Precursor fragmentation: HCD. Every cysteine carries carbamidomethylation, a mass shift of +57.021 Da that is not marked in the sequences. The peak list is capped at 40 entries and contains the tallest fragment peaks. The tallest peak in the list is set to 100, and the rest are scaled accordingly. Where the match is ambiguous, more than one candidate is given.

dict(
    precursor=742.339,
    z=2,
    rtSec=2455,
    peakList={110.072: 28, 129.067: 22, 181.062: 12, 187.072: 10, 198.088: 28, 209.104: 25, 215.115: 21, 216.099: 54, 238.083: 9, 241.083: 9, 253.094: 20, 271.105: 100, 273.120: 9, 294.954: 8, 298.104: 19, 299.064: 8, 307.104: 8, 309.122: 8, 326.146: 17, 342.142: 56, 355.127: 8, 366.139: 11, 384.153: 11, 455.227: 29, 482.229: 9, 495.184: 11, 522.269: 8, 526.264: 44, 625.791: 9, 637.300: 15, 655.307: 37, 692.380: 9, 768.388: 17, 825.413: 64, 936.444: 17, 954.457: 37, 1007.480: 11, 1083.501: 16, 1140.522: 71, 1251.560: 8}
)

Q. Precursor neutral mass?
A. Mass (neutral) 1482.663 Da, computed as (m/z − 1.00728) × 2.

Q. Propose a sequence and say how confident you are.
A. GASQGEEGLEALAHD (confident)

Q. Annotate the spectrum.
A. 271.105: y2, 1140.522: y11, 825.413: y8, 342.142: y3, 216.099: b3, 526.264: y5, 954.457: y9, 655.307: y6, 455.227: y4, 110.072: immonium H, 198.088: b3-H2O, 209.104: int AH, 129.067: b2, 253.094: y2-H2O, 936.444: y9-H2O, 326.146: b4-H2O, 768.388: y7, 1083.501: y10, 637.300: y6-H2O, 384.153: b5-NH3, 187.072: int GE, 273.120: int SQG, 625.791: y12-H2O++, 1251.560: y12-NH3

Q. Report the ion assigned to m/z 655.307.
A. The ion at m/z 655.307 is y6, corresponding to the last 6 residues (EALAHD), charge 1+.

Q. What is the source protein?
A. Electroneutral sodium bicarbonate exchanger 1 (SLC4A8, Q2Y0W8), residues 79 to 93.